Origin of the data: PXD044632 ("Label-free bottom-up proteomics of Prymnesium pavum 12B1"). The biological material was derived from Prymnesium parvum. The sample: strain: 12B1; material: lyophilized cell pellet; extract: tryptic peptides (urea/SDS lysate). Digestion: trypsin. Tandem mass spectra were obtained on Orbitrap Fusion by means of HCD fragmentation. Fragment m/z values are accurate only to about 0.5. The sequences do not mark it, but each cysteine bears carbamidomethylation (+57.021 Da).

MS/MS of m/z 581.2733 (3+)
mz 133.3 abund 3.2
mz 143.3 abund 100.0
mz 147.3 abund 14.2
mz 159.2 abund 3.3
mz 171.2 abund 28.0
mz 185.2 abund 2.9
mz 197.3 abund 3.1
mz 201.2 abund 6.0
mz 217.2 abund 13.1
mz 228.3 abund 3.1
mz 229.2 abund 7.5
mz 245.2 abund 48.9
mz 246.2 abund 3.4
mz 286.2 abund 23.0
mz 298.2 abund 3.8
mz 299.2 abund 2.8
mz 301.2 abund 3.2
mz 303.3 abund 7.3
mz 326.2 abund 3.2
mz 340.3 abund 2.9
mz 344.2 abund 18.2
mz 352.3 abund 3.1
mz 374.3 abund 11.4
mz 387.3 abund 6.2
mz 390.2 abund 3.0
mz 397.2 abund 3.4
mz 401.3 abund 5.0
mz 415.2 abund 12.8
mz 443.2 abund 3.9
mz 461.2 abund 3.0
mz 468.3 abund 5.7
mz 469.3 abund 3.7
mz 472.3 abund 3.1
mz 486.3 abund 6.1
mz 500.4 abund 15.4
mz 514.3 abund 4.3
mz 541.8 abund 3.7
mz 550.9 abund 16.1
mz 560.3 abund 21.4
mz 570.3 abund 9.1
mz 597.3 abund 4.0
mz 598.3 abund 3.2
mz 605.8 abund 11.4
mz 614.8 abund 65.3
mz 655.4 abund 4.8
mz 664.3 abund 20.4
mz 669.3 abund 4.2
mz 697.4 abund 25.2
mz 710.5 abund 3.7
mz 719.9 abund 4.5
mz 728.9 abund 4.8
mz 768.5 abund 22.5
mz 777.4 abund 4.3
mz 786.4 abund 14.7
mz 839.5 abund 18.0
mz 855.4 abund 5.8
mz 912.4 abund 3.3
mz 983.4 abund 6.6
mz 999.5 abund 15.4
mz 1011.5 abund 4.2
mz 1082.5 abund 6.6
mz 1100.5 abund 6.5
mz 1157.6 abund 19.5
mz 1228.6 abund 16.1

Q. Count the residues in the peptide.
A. It contains 18 residues.

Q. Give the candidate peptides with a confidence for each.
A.
* GIDEVAGTCAAHGEAGVK [99%]

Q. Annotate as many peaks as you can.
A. a2 143.3 | y1 147.3 | b2 171.2 | y2-H2O 228.3 | y2-NH3 229.2 | b3 286.2 | y3 303.3 | y4 374.3 | a4 387.3 | b4-H2O 397.2 | b4 415.2 | y10²⁺ 500.4 | b5 514.3 | y11-H2O²⁺ 541.8 | y11²⁺ 550.9 | y6 560.3 | y12-H2O²⁺ 570.3 | y13-H2O²⁺ 605.8 | y13²⁺ 614.8 | y14-H2O²⁺ 655.4 | y14²⁺ 664.3 | y7 697.4 | y15²⁺ 728.9 | y8 768.5 | y16-H2O²⁺ 777.4 | y16²⁺ 786.4 | y9 839.5 | y10 999.5 | y11 1100.5 | y12 1157.6 | y13 1228.6